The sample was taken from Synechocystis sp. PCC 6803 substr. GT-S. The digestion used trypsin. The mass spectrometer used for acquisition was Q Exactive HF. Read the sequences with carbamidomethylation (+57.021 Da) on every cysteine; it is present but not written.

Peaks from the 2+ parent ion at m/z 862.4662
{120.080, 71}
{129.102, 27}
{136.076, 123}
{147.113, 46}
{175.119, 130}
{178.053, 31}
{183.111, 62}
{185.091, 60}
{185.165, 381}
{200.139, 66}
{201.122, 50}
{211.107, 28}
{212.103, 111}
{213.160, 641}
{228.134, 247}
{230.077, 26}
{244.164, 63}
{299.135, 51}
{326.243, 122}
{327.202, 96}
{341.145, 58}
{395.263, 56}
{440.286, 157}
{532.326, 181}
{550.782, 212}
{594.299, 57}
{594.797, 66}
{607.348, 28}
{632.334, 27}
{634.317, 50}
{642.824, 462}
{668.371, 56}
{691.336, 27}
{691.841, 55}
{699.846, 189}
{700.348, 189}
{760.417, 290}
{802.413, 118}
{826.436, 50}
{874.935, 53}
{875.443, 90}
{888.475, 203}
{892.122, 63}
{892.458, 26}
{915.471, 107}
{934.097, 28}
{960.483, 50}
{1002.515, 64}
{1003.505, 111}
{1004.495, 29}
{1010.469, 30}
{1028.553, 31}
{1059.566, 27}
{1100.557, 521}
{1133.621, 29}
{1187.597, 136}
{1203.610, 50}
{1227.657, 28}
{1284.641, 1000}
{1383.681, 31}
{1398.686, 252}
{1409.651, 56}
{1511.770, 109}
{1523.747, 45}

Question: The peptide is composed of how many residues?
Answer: 15 residues.

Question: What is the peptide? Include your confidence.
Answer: IVINPSPDQPMPLFR
Reliability: confident

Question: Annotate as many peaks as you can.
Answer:
imm(F)	120.080
y1	175.119
int. PS	185.091
a2	185.165
int. IN-CO	200.139
int. NP	212.103
b2	213.160
int. IN	228.134
int. NPS	299.135
b3	326.243
int. VIN	327.202
int. PDQ	341.145
b4	440.286
y4	532.326
y9(2+)	550.782
y10(2+)	594.299
y10(2+) M+1	594.797
b6-NH3	607.348
y11-NH3(2+)	634.317
y11(2+)	642.824
y12-NH3(2+)	691.336
y12(2+)	699.846
y12(2+) M+1	700.348
y6	760.417
y7	888.475
y8	1003.505
y9	1100.557
y10	1187.597
y11	1284.641
y12	1398.686
y13	1511.770

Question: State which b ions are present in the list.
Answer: b2, b3 and b4.

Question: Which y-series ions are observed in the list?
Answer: y1, y4, y6, y7, y8, y9, y10, y11, y12 and y13.